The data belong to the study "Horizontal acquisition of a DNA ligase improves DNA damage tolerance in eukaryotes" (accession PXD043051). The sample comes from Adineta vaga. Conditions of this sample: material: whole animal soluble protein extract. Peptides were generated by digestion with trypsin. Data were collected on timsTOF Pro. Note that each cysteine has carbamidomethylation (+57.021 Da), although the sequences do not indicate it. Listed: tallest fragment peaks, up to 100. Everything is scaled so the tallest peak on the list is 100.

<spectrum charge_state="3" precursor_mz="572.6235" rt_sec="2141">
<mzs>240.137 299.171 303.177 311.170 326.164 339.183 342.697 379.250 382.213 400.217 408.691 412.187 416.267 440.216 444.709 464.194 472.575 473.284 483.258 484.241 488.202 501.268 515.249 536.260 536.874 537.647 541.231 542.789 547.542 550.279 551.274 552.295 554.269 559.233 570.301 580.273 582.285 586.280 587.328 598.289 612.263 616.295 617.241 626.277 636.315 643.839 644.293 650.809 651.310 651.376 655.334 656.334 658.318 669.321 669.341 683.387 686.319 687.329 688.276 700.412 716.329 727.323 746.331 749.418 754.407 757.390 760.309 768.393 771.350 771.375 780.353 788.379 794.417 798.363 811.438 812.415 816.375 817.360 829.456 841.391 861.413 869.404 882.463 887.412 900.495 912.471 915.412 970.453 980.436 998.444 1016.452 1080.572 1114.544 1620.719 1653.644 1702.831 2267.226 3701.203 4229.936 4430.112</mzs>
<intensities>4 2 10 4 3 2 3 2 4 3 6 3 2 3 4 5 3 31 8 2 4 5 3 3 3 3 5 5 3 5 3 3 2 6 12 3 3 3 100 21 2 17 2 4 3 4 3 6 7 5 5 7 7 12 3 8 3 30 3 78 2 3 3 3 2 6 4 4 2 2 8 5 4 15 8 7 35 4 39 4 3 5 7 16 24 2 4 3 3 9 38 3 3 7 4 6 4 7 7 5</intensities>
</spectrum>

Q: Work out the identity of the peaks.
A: 587.328: y5 | 700.412: y6 | 829.456: y7 | 1016.452: b10 | 816.375: b8 | 473.284: y4 | 687.329: b7 | 900.495: y8 | 598.289: b6-H2O | 616.295: b6 | 887.412: b9 | 798.363: b8-H2O | 570.301: y5-NH3 | 669.321: b7-H2O | 303.177: y2 | 998.444: b10-H2O | 483.258: b5-H2O | 811.438: y7-H2O | 683.387: y6-NH3 | 651.310: b13 2+ M+1 | 408.691: b8 2+ | 650.809: b13 2+ | 869.404: b9-H2O | 788.379: a8 | 501.268: b5 | 311.170: b3-H2O | 240.137: b2-H2O | 382.213: b4-H2O | 400.217: b4 | 416.267: y3 | 484.241: b5-NH3 | 299.171: internal GLQ | 771.375: b15 2+

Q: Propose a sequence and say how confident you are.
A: EKAATDAEAELNGLQR
P(correct): 99%

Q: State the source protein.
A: Tropomyosin (EDS130_LOCUS1051, A0A813N2Z0, Adineta ricciae), residues 85 to 100.

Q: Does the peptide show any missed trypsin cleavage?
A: The count is 1, after K2.

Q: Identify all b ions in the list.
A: b4, b5, b6, b7, b8, b9, b10, b13 and b15.